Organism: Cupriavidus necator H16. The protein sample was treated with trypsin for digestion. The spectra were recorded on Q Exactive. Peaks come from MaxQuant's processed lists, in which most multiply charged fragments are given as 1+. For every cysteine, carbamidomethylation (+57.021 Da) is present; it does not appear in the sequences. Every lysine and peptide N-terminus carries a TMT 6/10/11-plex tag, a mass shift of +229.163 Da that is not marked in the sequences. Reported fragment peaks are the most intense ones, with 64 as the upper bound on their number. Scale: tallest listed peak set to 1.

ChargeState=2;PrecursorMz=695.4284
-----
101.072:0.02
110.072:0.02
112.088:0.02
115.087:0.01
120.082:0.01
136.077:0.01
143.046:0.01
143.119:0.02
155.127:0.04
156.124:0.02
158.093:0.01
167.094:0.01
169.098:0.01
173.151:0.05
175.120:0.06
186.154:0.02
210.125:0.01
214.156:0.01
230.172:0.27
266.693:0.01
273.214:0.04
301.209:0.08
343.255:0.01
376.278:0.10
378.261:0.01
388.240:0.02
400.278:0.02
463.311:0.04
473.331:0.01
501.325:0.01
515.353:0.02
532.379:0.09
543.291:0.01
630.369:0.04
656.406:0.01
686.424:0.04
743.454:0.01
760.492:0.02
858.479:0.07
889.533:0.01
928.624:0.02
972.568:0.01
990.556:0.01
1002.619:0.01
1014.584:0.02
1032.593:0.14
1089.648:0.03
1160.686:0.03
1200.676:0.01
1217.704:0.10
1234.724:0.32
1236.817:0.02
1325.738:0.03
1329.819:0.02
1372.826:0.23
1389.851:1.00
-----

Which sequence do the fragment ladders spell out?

Given a precursor m/z of 695.4284 and a charge of 2+, the neutral mass equals 1388.842 Da.

The y series is read from the C-terminus and starts from water plus a proton (19.018):
y1 376.278: +357.260 = K(+229.16)
y2 532.379: +156.101 = R
y4 760.492: +228.113 = a gap that fits D + L/I, or E + V, or M + P (order open)
y5 889.533: +129.041 = E
y6 1002.619: +113.086 = L/I
y7 1089.648: +87.029 = S
Last y ion to MH+: 300.20 = A with the terminal +229.16

b ladder, read from the N-terminal end, beginning with a proton (1.007):
b1 301.209: +300.202 = A with the terminal +229.16
b2 388.240: +87.031 = S
b3 501.325: +113.085 = L/I
b4 630.369: +129.044 = E
b5 743.454: +113.085 = L/I
b6 858.479: +115.025 = D
b7 1014.584: +156.105 = R
From the final b ion to the whole peptide (MH+ minus water): 357.25 = K(+229.16)

The assignment is ASIELDRK, and calculation gives its mass as 1388.839 Da. The steps do not tell L from I, so the letters chosen there are not shown by the ladders.

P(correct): 99%
Annotation: 376.28 is y1, 532.38 is y2, 760.49 is y4, 889.53 is y5, 1002.62 is y6, 1089.65 is y7, 301.21 is b1, 388.24 is b2, 501.33 is b3, 630.37 is b4, 743.45 is b5, 858.48 is b6, 1014.58 is b7, 515.35 is y2-NH3, 273.21 is a1, 473.33 is a3, 686.42 is precursor-H2O(2+), 1389.85 is precursor, 112.09 is R-NH3 immonium, 230.17 is cleaved tag